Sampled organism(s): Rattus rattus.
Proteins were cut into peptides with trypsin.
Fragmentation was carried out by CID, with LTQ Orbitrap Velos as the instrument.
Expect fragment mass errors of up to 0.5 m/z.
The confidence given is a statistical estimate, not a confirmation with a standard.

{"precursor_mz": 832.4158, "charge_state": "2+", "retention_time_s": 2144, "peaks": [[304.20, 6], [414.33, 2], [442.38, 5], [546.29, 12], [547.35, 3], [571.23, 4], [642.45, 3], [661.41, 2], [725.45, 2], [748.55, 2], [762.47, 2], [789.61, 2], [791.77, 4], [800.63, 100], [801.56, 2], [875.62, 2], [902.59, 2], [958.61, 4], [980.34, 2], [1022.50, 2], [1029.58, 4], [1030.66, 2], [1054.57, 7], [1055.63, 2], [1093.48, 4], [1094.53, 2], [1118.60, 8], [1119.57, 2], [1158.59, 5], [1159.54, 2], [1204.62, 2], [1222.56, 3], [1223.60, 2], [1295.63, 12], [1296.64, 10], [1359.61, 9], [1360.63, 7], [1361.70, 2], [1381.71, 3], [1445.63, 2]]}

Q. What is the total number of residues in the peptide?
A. Residue count: 11.

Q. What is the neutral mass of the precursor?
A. It comes to 1662.817 Da, via (m/z − 1.00728) × 2.

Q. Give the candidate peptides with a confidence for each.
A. [iTRAQ8plex]-HEAM[Oxidation]ITDLEER, probability 99%

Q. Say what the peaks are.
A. 304.20 [y2+]; 414.33 [a1+]; 442.38 [b1+]; 546.29 [y4+]; 571.23 [b2+]; 642.45 [b3+]; 762.47 [y6+]; 789.61 [b4+]; 902.59 [b5+]; 1093.48 [y9+]; 1094.53 [y9+ M+1]; 1118.60 [b7+]; 1119.57 [b7+ M+1]; 1204.62 [y10-H2O+]; 1222.56 [y10+]; 1223.60 [y10+ M+1]

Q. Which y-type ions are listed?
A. y2, y4, y6, y9 and y10.

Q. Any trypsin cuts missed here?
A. Count: 0.

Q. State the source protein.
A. Myosin-9 (Myh9, Q62812, Rattus norvegicus), residues 1025 to 1035.

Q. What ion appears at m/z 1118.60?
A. m/z 1118.60: b7+, the first 7 residues (HEAMITD), charge 1+.